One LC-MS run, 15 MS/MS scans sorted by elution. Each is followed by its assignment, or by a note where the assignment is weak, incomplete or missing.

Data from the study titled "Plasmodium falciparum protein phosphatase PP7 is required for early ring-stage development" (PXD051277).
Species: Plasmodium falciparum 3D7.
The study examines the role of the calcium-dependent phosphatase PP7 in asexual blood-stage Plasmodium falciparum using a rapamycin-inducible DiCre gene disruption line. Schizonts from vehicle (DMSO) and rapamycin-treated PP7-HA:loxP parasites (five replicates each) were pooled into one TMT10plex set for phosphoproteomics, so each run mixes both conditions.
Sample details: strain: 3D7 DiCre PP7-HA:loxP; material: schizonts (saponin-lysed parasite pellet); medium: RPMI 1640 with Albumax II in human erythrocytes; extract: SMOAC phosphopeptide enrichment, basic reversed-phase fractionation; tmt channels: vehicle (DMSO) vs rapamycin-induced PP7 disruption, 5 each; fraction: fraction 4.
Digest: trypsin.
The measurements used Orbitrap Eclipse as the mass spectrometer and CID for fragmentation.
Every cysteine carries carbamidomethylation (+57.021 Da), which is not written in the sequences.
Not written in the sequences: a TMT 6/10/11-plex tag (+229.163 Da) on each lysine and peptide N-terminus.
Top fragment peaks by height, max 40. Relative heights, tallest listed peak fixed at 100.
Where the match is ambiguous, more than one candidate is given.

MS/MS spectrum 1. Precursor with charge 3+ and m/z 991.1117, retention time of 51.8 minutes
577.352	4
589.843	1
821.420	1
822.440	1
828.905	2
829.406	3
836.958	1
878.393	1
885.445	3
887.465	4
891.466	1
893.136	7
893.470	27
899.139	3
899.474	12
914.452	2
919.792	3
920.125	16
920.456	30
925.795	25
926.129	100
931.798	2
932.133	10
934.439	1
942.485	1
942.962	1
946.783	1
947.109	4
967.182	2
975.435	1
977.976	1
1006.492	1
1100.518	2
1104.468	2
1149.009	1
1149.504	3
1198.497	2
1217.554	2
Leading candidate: NNNHLS(+79.97)DIS(+79.97)QNS(+79.97)KEDSNK
Reliability: 0.85
Modifications: phosphorylation on S6, phosphorylation on S9 and phosphorylation on S12
Precursor error: +0.0 ppm
Ions assigned: 577.352 is y3+, 821.420 is y5+, 589.843 is y6++, 934.439 is y11++, 822.440 is b5+, 1104.468 is b7+, 1217.554 is b8+, 828.905 is y10-H3PO4++, 885.445 is y11-H3PO4++, 942.962 is y12-H3PO4++, 891.466 is b6-H3PO4+, 1006.492 is b7-H3PO4+, 1149.009 is b15-H3PO4++, 829.406 is y10-H3PO4++ 13C, 1149.504 is b15-H3PO4++ 13C

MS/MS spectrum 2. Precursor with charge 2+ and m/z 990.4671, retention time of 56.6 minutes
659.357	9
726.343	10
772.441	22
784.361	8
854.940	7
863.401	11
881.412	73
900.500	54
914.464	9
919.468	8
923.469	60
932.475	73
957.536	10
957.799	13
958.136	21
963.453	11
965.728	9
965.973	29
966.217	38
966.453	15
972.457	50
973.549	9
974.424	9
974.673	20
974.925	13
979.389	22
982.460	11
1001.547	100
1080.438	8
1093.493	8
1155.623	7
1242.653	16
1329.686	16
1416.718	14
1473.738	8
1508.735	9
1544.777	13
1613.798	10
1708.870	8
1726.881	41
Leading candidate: GSPSTLQTPGSSSGAS(+79.97)LH
Reliability: 0.99
Modifications: phosphorylation on S16
Precursor error: -0.2 ppm
Ions assigned: 979.389 is y10+, 1080.438 is y11+, 659.357 is b5+, 772.441 is b6+, 900.500 is b7+, 1001.547 is b8+, 1155.623 is b10+, 1242.653 is b11+, 1329.686 is b12+, 1416.718 is b13+, 1473.738 is b14+, 1544.777 is b15+, 784.361 is y9-H3PO4+, 881.412 is y10-H3PO4+, 982.460 is y11-H3PO4+, 1508.735 is y16-H3PO4+, 1613.798 is b16-H3PO4+, 1726.881 is b17-H3PO4+, 973.549 is a8+

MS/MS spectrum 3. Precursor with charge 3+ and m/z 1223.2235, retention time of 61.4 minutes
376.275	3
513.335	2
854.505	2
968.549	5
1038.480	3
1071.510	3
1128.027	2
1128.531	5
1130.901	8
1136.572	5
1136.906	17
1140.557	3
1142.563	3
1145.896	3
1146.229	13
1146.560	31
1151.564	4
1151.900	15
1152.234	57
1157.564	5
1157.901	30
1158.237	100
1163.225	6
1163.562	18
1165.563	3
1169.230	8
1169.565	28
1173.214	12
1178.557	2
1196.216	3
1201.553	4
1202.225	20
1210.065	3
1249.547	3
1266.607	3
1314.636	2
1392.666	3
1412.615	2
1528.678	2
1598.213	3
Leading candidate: RESS(+79.97)S(+79.97)SLLYNNNNNNNM(+15.99)NNINNNIHK picked at isotope +1
Reliability: 0.15
Close rivals: RESSS(+79.97)S(+79.97)LLYNNNNNNNM(+15.99)NNINNNIHK picked at isotope +1 (prob. 0.15); RES(+79.97)SS(+79.97)SLLYNNNNNNNM(+15.99)NNINNNIHK picked at isotope +1 (prob. 0.15); RESS(+79.97)SS(+79.97)LLYNNNNNNNM(+15.99)NNINNNIHK picked at isotope +1 (prob. 0.15)
Same sequence; the site is what is uncertain.
Ions assigned (first sequence): 376.275 is y1+, 513.335 is y2+, 854.505 is y5+, 968.549 is y6+, 1128.027 is y17++, 1249.547 is b8+, 1412.615 is b9+, 1038.480 is b7-H3PO4+, 1151.564 is b8-H3PO4+, 1314.636 is b9-H3PO4+, 1528.678 is b24-H3PO4++, 1201.553 is parent-CH4SO+++, 1128.531 is y17++ 13C

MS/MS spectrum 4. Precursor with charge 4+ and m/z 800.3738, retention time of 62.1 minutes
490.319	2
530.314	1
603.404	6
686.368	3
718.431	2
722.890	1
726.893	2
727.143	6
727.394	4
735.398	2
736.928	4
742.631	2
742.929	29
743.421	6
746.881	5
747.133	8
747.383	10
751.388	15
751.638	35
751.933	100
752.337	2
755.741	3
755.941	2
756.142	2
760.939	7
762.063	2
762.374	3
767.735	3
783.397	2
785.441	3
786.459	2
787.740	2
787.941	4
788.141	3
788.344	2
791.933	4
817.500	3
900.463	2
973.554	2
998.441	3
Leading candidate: no confident match

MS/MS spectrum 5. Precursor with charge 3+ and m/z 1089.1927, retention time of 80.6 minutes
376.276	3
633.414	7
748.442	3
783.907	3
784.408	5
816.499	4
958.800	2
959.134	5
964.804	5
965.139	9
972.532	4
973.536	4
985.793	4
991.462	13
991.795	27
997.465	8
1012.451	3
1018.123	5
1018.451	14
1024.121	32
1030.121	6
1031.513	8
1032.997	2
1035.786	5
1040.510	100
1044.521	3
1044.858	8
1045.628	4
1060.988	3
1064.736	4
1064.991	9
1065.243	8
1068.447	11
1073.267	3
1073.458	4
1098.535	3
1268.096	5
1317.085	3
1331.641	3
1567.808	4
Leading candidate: NKDETYEIDS(+79.97)TVENDSHDGSLK picked at isotope +2
Reliability: 0.50
Close rivals: NKDETYEIDST(+79.97)VENDSHDGSLK picked at isotope +2 (prob. 0.20); NKDETYEIDS(+79.97)TVEN(+0.98)DSHDGSLK picked at isotope +1 (prob. 0.05)
Ions assigned (first sequence): 376.276 is y1+, 633.414 is y4+, 748.442 is y5+, 972.532 is y7+, 816.499 is b3+, 783.907 is b9++, 784.408 is b9++ 13C, 973.536 is y7+ 13C

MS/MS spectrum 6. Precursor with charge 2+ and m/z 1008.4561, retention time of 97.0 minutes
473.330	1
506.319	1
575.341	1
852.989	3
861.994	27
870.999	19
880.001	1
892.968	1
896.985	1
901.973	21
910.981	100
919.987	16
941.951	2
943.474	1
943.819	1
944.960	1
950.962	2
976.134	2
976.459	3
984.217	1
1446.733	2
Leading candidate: YLS(+79.97)SNS(+79.97)RLYS(+79.97)K
Reliability: 0.15
Close rivals: YLS(+79.97)S(+79.97)NSRLYS(+79.97)K (prob. 0.15); YLS(+79.97)S(+79.97)NS(+79.97)RLYSK (prob. 0.10); YLSS(+79.97)NS(+79.97)RLYS(+79.97)K (prob. 0.05)
Same sequence; the site is what is uncertain.
Ions assigned (first sequence): 506.319 is b2+, 575.341 is b3-H3PO4+

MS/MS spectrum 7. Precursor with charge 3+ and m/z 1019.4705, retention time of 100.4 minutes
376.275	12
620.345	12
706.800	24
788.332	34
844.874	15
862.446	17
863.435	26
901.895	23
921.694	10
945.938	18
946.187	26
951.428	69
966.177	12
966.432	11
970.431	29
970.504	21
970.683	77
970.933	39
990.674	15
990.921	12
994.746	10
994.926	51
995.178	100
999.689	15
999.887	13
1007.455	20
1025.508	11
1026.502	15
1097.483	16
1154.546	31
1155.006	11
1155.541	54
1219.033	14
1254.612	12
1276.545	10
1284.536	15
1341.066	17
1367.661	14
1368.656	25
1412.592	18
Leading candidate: HY(+79.97)ESDTELQYLNVEYNQDEK picked at isotope +1
Reliability: 0.85
Close rivals: HYES(+79.97)DTELQYLNVEYNQDEK picked at isotope +1 (prob. 0.05)
Same sequence; the site is what is uncertain.
Modifications: phosphorylation on Y2
Ions assigned (first sequence): 376.275 is y1+, 620.345 is y3+, 862.446 is y5+, 1025.508 is y6+, 1154.546 is y7+, 1367.661 is y9+, 1284.536 is b8+, 1412.592 is b9+, 706.800 is b9++, 788.332 is b10++, 844.874 is b11++, 901.895 is b12++, 951.428 is b13++, 1097.483 is b15++, 1155.541 is y7+ 13C, 1368.656 is y9+ 13C

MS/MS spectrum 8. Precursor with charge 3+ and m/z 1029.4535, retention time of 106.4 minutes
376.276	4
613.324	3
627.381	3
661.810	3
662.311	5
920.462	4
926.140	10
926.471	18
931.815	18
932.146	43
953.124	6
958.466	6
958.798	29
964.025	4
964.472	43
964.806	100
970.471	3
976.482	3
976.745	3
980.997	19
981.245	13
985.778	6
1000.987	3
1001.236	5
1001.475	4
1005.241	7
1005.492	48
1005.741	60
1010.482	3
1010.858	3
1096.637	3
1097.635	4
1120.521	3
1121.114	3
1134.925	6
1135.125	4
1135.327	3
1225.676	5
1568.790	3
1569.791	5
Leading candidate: INIGNQNIENNDS(+79.97)S(+79.97)S(+79.97)YNINHK
Reliability: 0.35
Close rivals: INIGNQNIENNDS(+79.97)SS(+79.97)Y(+79.97)NINHK (prob. 0.10); INIGNQNIENNDS(+79.97)S(+79.97)SY(+79.97)NINHK (prob. 0.10); INIGNQNIENNDSS(+79.97)S(+79.97)Y(+79.97)NINHK (prob. 0.10)
Same sequence; the site is what is uncertain.
Ions assigned (first sequence): 376.276 is y1+, 627.381 is y3+, 1096.637 is b8+, 1225.676 is b9+, 1568.790 is b12+, 1097.635 is b8+ 13C, 1569.791 is b12+ 13C

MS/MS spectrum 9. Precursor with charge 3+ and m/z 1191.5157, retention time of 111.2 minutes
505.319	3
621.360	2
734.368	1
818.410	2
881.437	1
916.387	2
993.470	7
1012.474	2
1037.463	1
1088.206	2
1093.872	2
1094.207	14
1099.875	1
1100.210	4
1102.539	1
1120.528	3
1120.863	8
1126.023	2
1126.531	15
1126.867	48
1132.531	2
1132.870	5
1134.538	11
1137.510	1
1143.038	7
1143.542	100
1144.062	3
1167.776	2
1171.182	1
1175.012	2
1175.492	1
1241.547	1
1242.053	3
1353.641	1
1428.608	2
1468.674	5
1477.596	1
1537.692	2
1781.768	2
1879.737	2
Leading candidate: LS(+79.97)EPAHEESIYFTYRS(+79.97)VT(+79.97)PCDMNK
Reliability: 0.15
Close rivals: LSEPAHEES(+79.97)IYFTYRS(+79.97)VT(+79.97)PCDMNK (prob. 0.10); LS(+79.97)EPAHEESIYFT(+79.97)YRSVT(+79.97)PCDMNK (prob. 0.05)
Same sequence; the site is what is uncertain.
Ions assigned (first sequence): 621.360 is y3+, 993.470 is y6+, 734.368 is b11-H3PO4++, 1241.547 is b18-H3PO4++, 1242.053 is b18-H3PO4++ 13C

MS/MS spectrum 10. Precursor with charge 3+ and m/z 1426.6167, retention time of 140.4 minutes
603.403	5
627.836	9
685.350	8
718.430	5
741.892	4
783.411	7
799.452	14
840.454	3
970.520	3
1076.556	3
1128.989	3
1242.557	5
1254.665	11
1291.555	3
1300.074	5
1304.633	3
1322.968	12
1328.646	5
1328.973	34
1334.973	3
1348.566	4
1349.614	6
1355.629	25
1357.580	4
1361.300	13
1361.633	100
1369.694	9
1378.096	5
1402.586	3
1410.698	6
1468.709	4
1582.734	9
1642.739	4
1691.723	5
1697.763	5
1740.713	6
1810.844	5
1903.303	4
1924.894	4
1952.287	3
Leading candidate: NNIIDNYNNYDDINS(+79.97)S(+79.97)NEIT(+79.97)IDGLNHDDNIK
Reliability: 0.85
Modifications: phosphorylation on S15, phosphorylation on S16 and phosphorylation on T20
Precursor error: +0.0 ppm
Ions assigned: 603.403 is y3+, 718.430 is y4+, 970.520 is y6+, 1254.665 is y9+, 627.836 is y9++, 1369.694 is y10+, 685.350 is y10++, 741.892 is y11++, 1348.566 is y20++, 799.452 is b5+, 1076.556 is b7+, 1304.633 is b9+, 1582.734 is b11+, 1697.763 is b12+, 1810.844 is b13+, 1924.894 is b14+, 783.411 is y12-H3PO4++

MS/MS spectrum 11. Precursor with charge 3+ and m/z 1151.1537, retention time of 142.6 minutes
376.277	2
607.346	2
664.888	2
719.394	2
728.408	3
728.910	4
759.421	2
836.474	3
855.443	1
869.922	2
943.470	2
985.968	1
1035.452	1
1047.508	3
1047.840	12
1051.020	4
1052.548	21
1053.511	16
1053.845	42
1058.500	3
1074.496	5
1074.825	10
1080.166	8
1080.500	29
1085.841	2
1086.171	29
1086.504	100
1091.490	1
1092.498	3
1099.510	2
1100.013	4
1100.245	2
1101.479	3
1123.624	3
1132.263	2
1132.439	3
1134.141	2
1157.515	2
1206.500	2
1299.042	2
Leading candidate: TNNSLS(+79.97)DDNNYS(+79.97)S(+79.97)DELEEFYLRK
Reliability: 0.60
Close rivals: TNNSLS(+79.97)DDNNY(+79.97)SS(+79.97)DELEEFYLRK (prob. 0.10); TNNSLS(+79.97)DDNNY(+79.97)S(+79.97)SDELEEFYLRK (prob. 0.10)
Same sequence; the site is what is uncertain.
Ions assigned (first sequence): 376.277 is y1+, 607.346 is y7++, 728.408 is y9++, 759.421 is b5+, 719.394 is y9-H2O++, 1099.510 is y15-H3PO4++, 943.470 is b7-H3PO4+, 1058.500 is b8-H3PO4+, 728.910 is y9++ 13C, 1100.013 is y15-H3PO4++ 13C

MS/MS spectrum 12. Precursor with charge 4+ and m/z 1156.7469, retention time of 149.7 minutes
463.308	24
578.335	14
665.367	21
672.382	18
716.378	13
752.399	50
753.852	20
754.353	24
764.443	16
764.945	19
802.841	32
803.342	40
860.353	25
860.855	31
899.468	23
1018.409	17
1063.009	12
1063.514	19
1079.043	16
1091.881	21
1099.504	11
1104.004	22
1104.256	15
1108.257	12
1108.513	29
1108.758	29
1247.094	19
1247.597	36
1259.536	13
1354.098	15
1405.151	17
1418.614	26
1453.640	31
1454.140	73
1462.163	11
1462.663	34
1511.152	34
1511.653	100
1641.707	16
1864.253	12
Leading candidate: LKDEGNVEALT(+79.97)DDGEEGS(+79.97)INEADPYS(+79.97)DYFSSDSK
Reliability: 0.70
Ions assigned: 463.308 is y2+, 578.335 is y3+, 665.367 is y4+, 752.399 is y5+, 899.468 is y6+, 802.841 is y11++, 860.353 is y12++, 672.382 is b8++, 764.443 is b10++, 1063.009 is b15++, 753.852 is y11-H3PO4++, 1247.094 is b19-H3PO4++, 754.353 is y11-H3PO4++ 13C, 764.945 is b10++ 13C, 803.342 is y11++ 13C, 860.855 is y12++ 13C, 1063.514 is b15++ 13C, 1247.597 is b19-H3PO4++ 13C

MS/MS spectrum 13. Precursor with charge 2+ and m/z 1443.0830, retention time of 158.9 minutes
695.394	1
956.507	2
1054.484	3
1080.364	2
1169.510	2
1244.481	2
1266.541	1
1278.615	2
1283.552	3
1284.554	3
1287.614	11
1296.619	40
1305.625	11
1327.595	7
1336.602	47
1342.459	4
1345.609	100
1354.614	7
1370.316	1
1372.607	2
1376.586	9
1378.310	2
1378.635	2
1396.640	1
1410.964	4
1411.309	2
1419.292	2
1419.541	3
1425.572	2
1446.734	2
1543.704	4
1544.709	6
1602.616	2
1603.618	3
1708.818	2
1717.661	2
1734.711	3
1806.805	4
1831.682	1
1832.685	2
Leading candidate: HTYS(+79.97)S(+79.97)DFDFINDFNS(+79.97)YSK
Reliability: 0.15
Close rivals: HTYS(+79.97)S(+79.97)DFDFINDFNSYS(+79.97)K (prob. 0.15); HT(+79.97)YSS(+79.97)DFDFINDFNS(+79.97)YSK (prob. 0.10); HT(+79.97)YSS(+79.97)DFDFINDFNSYS(+79.97)K (prob. 0.10)
Same sequence; the site is what is uncertain.
Ions assigned (first sequence): 1054.484 is y6+, 1169.510 is y7+, 1283.552 is y8+, 1396.640 is y9+, 1543.704 is y10+, 1080.364 is b6+, 1342.459 is b8+, 1602.616 is b10+, 1831.682 is b12+, 695.394 is y4-H3PO4+, 956.507 is y6-H3PO4+, 1378.635 is y9-H2O+, 1244.481 is b8-H3PO4+, 1284.554 is y8+ 13C, 1544.709 is y10+ 13C, 1603.618 is b10+ 13C, 1832.685 is b12+ 13C

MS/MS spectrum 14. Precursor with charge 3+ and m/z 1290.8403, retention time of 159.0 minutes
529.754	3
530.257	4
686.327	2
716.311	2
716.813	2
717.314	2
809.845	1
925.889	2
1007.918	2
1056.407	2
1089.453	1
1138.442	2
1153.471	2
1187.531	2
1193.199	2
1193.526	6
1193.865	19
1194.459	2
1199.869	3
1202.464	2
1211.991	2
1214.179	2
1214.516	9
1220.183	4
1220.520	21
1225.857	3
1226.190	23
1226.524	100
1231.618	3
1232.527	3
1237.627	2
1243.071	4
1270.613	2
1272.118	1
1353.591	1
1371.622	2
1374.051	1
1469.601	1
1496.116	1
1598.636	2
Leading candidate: S(+79.97)LS(+79.97)STFNNIDEYYYS(+79.97)ADEEDTRDNSFYR
Reliability: 0.10
Close rivals: S(+79.97)LSS(+79.97)TFNNIDEYYYS(+79.97)ADEEDTRDNSFYR (prob. 0.10); SLS(+79.97)S(+79.97)TFNNIDEYYYS(+79.97)ADEEDTRDNSFYR (prob. 0.10); S(+79.97)LSST(+79.97)FNNIDEYYYS(+79.97)ADEEDTRDNSFYR (prob. 0.05)
Same sequence; the site is what is uncertain.
Ions assigned (first sequence): 686.327 is y5+, 529.754 is y8++, 716.311 is y11++, 1353.591 is b9+, 716.813 is y11++ 13C, 717.314 is y11++ 13C2

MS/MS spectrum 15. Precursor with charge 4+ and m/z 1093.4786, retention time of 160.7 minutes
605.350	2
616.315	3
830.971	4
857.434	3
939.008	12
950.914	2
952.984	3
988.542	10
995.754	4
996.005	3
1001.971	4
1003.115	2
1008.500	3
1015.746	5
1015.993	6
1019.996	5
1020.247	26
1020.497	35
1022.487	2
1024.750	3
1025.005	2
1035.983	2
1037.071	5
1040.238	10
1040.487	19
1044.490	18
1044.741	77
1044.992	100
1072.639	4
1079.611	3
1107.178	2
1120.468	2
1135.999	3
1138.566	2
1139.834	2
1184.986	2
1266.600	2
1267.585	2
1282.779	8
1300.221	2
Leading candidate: FLDEIS(+79.97)EANRS(+79.97)ACDLEEPKS(+79.97)DFFDS(+79.97)SNIK
Reliability: 0.30
Close rivals: FLDEIS(+79.97)EANRS(+79.97)ACDLEEPKS(+79.97)DFFDSS(+79.97)NIK (prob. 0.25)
Same sequence; the site is what is uncertain.
Ions assigned (first sequence): 857.434 is y5+, 1266.600 is y8+, 1001.971 is y12++, 605.350 is b3+, 1120.468 is b16++, 1184.986 is b17++, 952.984 is y12-H3PO4++, 1138.566 is y15-H3PO4++, 1135.999 is b17-H3PO4++